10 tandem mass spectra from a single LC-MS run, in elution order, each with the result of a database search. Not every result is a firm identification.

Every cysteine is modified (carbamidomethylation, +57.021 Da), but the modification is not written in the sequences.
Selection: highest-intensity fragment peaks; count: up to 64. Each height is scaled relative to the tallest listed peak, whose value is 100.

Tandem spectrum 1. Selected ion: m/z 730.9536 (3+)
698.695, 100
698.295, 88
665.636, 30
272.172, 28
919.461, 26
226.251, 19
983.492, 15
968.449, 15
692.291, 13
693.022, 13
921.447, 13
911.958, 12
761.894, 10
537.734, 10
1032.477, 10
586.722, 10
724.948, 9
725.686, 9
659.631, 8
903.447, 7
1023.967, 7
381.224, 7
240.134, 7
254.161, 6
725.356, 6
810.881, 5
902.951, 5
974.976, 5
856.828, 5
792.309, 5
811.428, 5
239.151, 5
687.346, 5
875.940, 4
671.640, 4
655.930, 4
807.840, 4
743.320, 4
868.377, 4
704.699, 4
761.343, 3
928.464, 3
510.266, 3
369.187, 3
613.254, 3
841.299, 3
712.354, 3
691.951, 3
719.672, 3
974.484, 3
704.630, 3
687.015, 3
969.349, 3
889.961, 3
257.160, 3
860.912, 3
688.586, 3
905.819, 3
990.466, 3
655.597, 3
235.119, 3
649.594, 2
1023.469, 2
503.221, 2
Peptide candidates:
- RPDT(ph)ESAEHS(ph)PAQDEPHK, 45%
- RPDTES(ph)AEHS(ph)PAQDEPHK, 45%
Peak labels (first sequence): 254.161: b2+; 369.187: b3+; 381.224: y3+; 503.221: b9-H3PO4++; 510.266: y4+; 586.722: b10-H3PO4++; 613.254: y10++; 698.295: precursor-H3PO4+++; 724.948: precursor-H2O+++; 792.309: b14-H3PO4++; 841.299: b14++; 856.828: b15-H3PO4++; 868.377: b8-H3PO4+; 905.819: b15++; 921.447: y8+; 969.349: y16++; 990.466: y9-H3PO4+

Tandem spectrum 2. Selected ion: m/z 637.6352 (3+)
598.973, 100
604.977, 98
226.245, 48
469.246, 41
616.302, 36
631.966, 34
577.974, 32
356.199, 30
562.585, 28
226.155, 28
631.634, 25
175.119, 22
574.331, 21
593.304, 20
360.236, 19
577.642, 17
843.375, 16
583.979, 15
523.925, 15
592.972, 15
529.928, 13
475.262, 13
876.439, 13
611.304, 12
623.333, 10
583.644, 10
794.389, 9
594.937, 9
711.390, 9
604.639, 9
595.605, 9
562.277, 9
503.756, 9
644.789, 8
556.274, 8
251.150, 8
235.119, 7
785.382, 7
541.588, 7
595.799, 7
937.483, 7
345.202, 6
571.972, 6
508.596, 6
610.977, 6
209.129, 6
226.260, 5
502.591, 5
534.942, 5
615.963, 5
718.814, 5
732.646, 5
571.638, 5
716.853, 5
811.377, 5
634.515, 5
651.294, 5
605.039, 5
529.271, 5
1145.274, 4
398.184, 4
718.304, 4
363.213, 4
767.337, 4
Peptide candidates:
- KPHLM(ox)PSS(ph)PEHVDGKR, 95%
Calculated monoisotopic mass: 1909.8870 Da; Matched intensity: 56%; Cleavages seen: 11 of 15
Peak labels: 175.119: y1+; 209.129: b2-NH3+; 226.155: b2+; 235.119: int. PH; 251.150: int. HL; 345.202: b3-H2O+; 356.199: y6++; 360.236: y3+; 363.213: b3+; 398.184: int. HLM(ox); 469.246: y8++; 475.262: y4+; 503.756: y9-H3PO4++; 562.585: y14+++; 574.331: y5+; 594.937: y15+++; 595.799: y11-H3PO4++; 604.977: precursor-H3PO4+++; 616.302: precursor-CH4SO+++; 623.333: b5+; 631.634: precursor-H2O+++; 631.966: precursor-NH3+++; 644.789: y11++; 711.390: y6+; 718.304: y12++; 767.337: b13-H2O++; 794.389: y14-H3PO4++; 811.377: y14-CH4SO++; 843.375: y14++; 876.439: b8-H3PO4+; 937.483: y8+

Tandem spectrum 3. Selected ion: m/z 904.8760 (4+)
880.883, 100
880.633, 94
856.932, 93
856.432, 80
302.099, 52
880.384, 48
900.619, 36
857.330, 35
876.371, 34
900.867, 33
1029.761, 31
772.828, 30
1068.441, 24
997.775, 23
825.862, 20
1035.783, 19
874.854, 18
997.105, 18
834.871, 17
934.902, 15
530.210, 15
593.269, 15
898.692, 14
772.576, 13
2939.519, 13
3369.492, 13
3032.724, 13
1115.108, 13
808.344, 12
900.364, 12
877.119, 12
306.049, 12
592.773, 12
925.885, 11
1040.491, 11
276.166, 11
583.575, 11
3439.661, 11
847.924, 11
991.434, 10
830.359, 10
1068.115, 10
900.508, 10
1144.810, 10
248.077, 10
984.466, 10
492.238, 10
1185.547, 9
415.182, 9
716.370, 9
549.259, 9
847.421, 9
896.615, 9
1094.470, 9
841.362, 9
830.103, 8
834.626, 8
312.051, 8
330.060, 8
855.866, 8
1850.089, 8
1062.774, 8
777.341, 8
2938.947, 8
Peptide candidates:
- DADIDPNEHSSAGKDQSTPGS(ph)GGESGGGGGGDNHITR, 85%
- DADIDPNEHSSAGKDQSTPGSGGES(ph)GGGGGGDNHITR, 5%
Calculated monoisotopic mass: 3615.4731 Da; Matched intensity: 48%; Cleavages seen: 9 of 36
Peak labels (first sequence): 276.166: y2+; 302.099: b3+; 415.182: b4+; 492.238: y10++; 530.210: b5+; 549.259: y12++; 583.575: y19+++; 592.773: y13++; 593.269: y13++ 13C; 777.341: y18-H3PO4++; 825.862: y19-H3PO4++; 874.854: y19++; 880.384: precursor-H3PO4++++; 880.633: precursor-H3PO4++++ 13C; 880.883: precursor-H3PO4++++ 13C2; 900.364: precursor-H2O++++; 900.619: precursor-NH3++++; 900.867: precursor-NH3++++ 13C; 925.885: b18-H2O++; 934.902: b18++; 1029.761: y32+++; 1040.491: y11+; 1068.115: y33+++; 1068.441: y33+++ 13C

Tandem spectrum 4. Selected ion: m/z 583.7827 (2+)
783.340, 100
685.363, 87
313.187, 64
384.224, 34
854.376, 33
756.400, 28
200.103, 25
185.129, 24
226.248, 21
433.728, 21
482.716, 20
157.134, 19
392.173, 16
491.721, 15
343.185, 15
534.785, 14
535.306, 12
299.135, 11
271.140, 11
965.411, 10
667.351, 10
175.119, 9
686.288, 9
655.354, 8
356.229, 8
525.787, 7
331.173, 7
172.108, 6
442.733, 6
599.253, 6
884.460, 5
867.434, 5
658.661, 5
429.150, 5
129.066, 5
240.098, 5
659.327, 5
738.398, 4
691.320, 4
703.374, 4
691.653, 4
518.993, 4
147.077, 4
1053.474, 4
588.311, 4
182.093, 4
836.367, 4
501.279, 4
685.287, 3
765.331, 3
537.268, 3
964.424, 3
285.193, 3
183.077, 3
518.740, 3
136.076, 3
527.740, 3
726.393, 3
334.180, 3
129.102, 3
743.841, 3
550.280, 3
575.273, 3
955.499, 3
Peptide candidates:
- LAQAPSGISS(ph)R, 55%
- LAQAPSGIS(ph)SR, 45%
Peak labels (first sequence): 157.134: a2+; 172.108: int. AQ-CO; 175.119: y1+; 185.129: b2+; 200.103: int. AQ; 271.140: int. AQA; 285.193: a3+; 313.187: b3+; 331.173: y3-H3PO4+; 343.185: y7-H3PO4++; 356.229: a4+; 384.224: b4+; 392.173: y7++; 429.150: y3+; 442.733: y9-H3PO4++; 482.716: y9-H2O++; 491.721: y9++; 501.279: y5-H3PO4+; 575.273: precursor-NH3++; 588.311: y6-H3PO4+; 599.253: y5+; 685.363: y7-H3PO4+; 686.288: y6+; 756.400: y8-H3PO4+; 765.331: y7-H2O+; 783.340: y7+; 836.367: y8-H2O+; 854.376: y8+; 884.460: y9-H3PO4+; 955.499: y10-H3PO4+; 964.424: y9-H2O+; 965.411: y9-NH3+; 1053.474: y10+

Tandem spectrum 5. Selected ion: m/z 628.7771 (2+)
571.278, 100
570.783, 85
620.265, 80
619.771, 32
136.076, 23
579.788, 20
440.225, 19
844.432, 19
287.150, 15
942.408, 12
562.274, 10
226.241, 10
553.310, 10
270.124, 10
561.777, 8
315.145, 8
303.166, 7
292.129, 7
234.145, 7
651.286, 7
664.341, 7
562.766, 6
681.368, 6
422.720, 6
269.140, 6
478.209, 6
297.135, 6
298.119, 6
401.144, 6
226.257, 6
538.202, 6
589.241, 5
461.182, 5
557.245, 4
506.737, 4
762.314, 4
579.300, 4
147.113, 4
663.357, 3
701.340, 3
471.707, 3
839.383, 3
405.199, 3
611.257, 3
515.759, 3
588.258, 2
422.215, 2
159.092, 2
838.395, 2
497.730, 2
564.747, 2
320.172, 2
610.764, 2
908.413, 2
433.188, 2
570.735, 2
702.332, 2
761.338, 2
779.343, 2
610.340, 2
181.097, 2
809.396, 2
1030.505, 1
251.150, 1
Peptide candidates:
- QWYQLHS(ph)SK, 90%
- QWYQLHSS(ph)K, 5%
Calculated monoisotopic mass: 1255.5387 Da; Matched intensity: 55%; Cleavages seen: 8 of 8
Peak labels (first sequence): 136.076: imm Y; 147.113: y1+; 159.092: imm W; 234.145: y2+; 251.150: int. LH; 287.150: a2+; 292.129: int. YQ; 297.135: b2-H2O+; 298.119: b2-NH3+; 303.166: y3-H3PO4+; 315.145: b2+; 401.144: y3+; 422.720: y7-H3PO4++; 440.225: y4-H3PO4+; 461.182: b3-NH3+; 471.707: y7++; 478.209: b3+; 506.737: b8-H3PO4++; 515.759: y8-H3PO4++; 538.202: y4+; 553.310: y5-H3PO4+; 564.747: y8++; 579.788: precursor-H3PO4++; 588.258: b4-H2O+; 589.241: b4-NH3+; 619.771: precursor-H2O++; 620.265: precursor-NH3++; 651.286: y5+; 681.368: y6-H3PO4+; 701.340: b5-H2O+; 761.338: y6-H2O+; 762.314: y6-NH3+; 779.343: y6+; 838.395: b6-H2O+; 839.383: b6-NH3+; 844.432: y7-H3PO4+; 942.408: y7+; 1030.505: y8-H3PO4+

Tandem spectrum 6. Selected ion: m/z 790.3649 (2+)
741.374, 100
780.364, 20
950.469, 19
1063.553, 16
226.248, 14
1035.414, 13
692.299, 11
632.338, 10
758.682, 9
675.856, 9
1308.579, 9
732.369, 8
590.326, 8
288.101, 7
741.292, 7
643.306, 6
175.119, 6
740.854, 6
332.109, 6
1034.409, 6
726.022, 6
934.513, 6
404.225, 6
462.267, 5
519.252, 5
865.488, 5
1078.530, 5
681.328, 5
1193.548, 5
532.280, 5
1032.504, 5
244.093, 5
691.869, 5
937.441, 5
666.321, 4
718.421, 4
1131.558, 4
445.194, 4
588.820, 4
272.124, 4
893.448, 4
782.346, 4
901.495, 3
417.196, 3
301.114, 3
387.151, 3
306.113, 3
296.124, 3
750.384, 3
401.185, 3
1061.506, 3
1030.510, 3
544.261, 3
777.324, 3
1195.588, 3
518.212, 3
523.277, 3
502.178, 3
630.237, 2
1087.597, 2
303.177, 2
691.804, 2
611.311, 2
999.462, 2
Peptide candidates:
- MSSIES(ph)FKQSSLR, 99%
Calculated monoisotopic mass: 1578.7113 Da; Matched intensity: 44%; Cleavages seen: 7 of 12
Peak labels: 175.119: y1+; 288.101: b3-H2O+; 306.113: b3+; 401.185: b4-H2O+; 417.196: int. SSIE; 462.267: y4+; 532.280: y9-H3PO4++; 588.820: y10-H3PO4++; 590.326: y5+; 632.338: y11-H3PO4++; 675.856: y12-H3PO4++; 681.328: y11++; 718.421: y6+; 741.374: precursor-H3PO4++; 865.488: y7+; 934.513: y8-H3PO4+; 1063.553: y9-H3PO4+

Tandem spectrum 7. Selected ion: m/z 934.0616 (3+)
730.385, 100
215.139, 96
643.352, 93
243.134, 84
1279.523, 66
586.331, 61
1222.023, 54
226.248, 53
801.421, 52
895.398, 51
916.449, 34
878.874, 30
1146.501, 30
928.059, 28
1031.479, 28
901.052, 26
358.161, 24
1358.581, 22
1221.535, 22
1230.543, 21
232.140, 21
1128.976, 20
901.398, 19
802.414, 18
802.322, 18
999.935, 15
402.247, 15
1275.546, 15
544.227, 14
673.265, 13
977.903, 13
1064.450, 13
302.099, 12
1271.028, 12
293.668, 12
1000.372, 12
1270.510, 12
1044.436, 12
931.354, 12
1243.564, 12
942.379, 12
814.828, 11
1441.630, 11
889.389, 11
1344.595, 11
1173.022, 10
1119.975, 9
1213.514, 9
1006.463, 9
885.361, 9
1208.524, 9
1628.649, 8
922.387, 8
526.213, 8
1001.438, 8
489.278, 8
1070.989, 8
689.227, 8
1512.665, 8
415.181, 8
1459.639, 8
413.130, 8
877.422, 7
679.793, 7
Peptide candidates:
- LEDGEEEELKATT(ph)EDDDASGPSGLGR, 95%
Calculated monoisotopic mass: 2799.1608 Da; Matched intensity: 77%; Cleavages seen: 21 of 25
Peak labels: 215.139: a2+; 232.140: y2+; 243.134: b2+; 293.668: y6++; 302.099: int. EDG; 358.161: b3+; 402.247: y4+; 415.181: b4+; 489.278: y5+; 526.213: b5-H2O+; 544.227: b5+; 586.331: y6+; 643.352: y7+; 673.265: b6+; 679.793: y14-H3PO4++; 730.385: y8+; 801.421: y9+; 814.828: y16++; 878.874: y17++; 885.361: b15++; 901.398: precursor-H3PO4+++; 916.449: y10+; 928.059: precursor-H2O+++; 931.354: b8+; 999.935: y19++; 1000.372: b17++; 1031.479: y11+; 1044.436: b9+; 1064.450: y20++; 1119.975: y21-H2O++; 1128.976: y21++; 1146.501: y12+; 1173.022: y23-H3PO4++; 1222.023: y23++; 1230.543: y24-H3PO4++; 1243.564: b11+; 1270.510: y24-H2O++; 1275.546: y13+; 1279.523: y24++; 1358.581: y14-H3PO4+; 1459.639: y15-H3PO4+; 1628.649: y16+

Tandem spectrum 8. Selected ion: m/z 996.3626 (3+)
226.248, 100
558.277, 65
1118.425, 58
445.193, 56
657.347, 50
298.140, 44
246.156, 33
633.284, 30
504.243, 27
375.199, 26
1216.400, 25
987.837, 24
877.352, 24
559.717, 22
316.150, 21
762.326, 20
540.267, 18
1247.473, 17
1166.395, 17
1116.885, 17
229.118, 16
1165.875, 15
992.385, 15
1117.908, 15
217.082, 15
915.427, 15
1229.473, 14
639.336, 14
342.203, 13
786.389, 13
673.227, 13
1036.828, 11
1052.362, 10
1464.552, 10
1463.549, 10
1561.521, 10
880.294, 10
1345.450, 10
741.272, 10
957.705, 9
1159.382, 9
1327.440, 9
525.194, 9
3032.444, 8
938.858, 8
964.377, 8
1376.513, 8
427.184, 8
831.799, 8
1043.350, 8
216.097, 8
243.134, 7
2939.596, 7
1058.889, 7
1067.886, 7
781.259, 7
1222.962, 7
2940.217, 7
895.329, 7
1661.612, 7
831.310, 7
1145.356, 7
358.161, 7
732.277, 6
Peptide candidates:
- DTVELVEESQS(ph)ESEEGS(ph)DDEEEEAR, 85%
- DTVELVEES(ph)QSESEEGS(ph)DDEEEEAR, 15%
Calculated monoisotopic mass: 2986.0649 Da; Matched intensity: 76%; Cleavages seen: 18 of 24
Peak labels (first sequence): 216.097: int. SQ; 217.082: b2+; 229.118: int. VE; 243.134: int. EL; 246.156: y2+; 298.140: b3-H2O+; 316.150: b3+; 342.203: int. VEL; 358.161: int. VEE; 375.199: y3+; 427.184: b4-H2O+; 445.193: b4+; 504.243: y4+; 540.267: b5-H2O+; 558.277: b5+; 559.717: y10-H3PO4++; 633.284: y5+; 639.336: b6-H2O+; 657.347: b6+; 673.227: y11++; 732.277: y13-H3PO4++; 762.326: y6+; 781.259: y13++; 786.389: b7+; 877.352: y7+; 880.294: y15-H3PO4++; 915.427: b8+; 987.837: y17-H3PO4++; 992.385: y8+; 1036.828: y17++; 1052.362: y18-H3PO4++; 1116.885: y19-H3PO4++; 1118.425: y10-H3PO4+; 1159.382: y9+; 1165.875: y19++; 1216.400: y10+; 1222.962: y21-H3PO4++; 1247.473: y11-H3PO4+; 1327.440: y11-H2O+; 1345.450: y11+; 1376.513: y12-H3PO4+; 1463.549: y13-H3PO4+; 1464.552: y13-H3PO4+ 13C; 1561.521: y13+

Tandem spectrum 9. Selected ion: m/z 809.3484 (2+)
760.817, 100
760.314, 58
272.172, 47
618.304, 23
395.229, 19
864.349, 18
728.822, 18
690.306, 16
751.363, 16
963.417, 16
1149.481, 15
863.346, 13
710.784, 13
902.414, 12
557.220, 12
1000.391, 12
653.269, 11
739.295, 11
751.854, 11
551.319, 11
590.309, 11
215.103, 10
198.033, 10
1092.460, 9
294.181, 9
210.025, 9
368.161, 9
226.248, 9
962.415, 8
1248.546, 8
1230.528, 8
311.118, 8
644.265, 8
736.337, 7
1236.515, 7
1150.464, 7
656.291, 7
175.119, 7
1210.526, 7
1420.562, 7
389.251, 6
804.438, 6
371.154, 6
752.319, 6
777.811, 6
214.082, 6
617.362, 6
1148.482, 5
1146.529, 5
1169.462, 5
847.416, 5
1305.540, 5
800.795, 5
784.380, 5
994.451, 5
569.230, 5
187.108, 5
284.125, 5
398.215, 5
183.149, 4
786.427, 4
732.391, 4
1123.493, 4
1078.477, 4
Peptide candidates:
- GFYLHPS(ph)PVST(ph)PR, 85%
- GFYLHPS(ph)PVS(ph)TPR, 10%
Calculated monoisotopic mass: 1616.6790 Da; Matched intensity: 23%; Cleavages seen: 7 of 12
Peak labels (first sequence): 175.119: y1+; 272.172: y2+; 368.161: b3+; 569.230: y9++; 590.309: a5+; 618.304: b5+; 736.337: y6+; 784.380: b7-H3PO4+; 864.349: b7-H2O+; 902.414: y8-H3PO4+; 1000.391: y8+; 1078.477: b9+; 1248.546: b11-H3PO4+

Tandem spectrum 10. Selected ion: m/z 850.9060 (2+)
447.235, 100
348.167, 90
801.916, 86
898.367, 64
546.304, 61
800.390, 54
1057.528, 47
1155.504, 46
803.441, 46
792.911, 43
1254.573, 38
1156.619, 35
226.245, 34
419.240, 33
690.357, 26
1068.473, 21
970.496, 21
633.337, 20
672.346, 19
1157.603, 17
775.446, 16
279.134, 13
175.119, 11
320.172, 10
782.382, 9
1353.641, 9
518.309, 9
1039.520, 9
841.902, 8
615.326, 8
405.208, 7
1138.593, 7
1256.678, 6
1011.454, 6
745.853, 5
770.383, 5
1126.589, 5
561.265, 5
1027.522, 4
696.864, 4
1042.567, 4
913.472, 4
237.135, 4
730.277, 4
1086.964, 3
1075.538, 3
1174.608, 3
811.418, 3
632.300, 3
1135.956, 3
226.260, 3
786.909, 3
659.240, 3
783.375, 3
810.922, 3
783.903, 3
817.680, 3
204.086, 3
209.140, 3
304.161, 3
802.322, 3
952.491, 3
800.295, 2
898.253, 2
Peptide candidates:
- (pyro)-QVHVVSGLPAASS(ph)TER, 65%
- (pyro)-QVHVVSGLPAAS(ph)STER, 30%
Peak labels (first sequence): 175.119: y1+; 209.140: int. VH-CO; 237.135: int. VH; 304.161: y2+; 320.172: a3+; 348.167: b3+; 405.208: y3+; 419.240: a4+; 447.235: b4+; 518.309: a5+; 546.304: b5+; 561.265: y5-H3PO4+; 615.326: b6-H2O+; 632.300: y6-H3PO4+; 633.337: b6+; 659.240: y5+; 672.346: b7-H2O+; 690.357: b7+; 696.864: y14-H3PO4++; 730.277: y6+; 745.853: y14++; 775.446: a8+; 800.390: y8-H3PO4+; 801.916: precursor-H3PO4++; 803.441: b8+; 841.902: precursor-H2O++; 898.367: y8+; 913.472: y9-H3PO4+; 970.496: y10-H3PO4+; 1011.454: y9+; 1042.567: b11+; 1057.528: y11-H3PO4+; 1068.473: y10+; 1155.504: y11+; 1254.573: y12+; 1353.641: y13+

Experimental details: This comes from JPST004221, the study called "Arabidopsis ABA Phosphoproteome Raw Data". The sample is from Arabidopsis thaliana. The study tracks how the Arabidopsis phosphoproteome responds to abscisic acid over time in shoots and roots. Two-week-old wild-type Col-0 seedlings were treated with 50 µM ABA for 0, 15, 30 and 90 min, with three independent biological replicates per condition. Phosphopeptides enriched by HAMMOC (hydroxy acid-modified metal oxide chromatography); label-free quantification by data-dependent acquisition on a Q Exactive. Sample details: strain: Col-0; genotype: wild type; material: root; treatment: abscisic acid (ABA); dose: 50 µM; time: 0 min; extract: phosphopeptide enrichment (HAMMOC). Digestion: trypsin. The peptide ions were fragmented by HCD; the mass spectrometer was Q Exactive.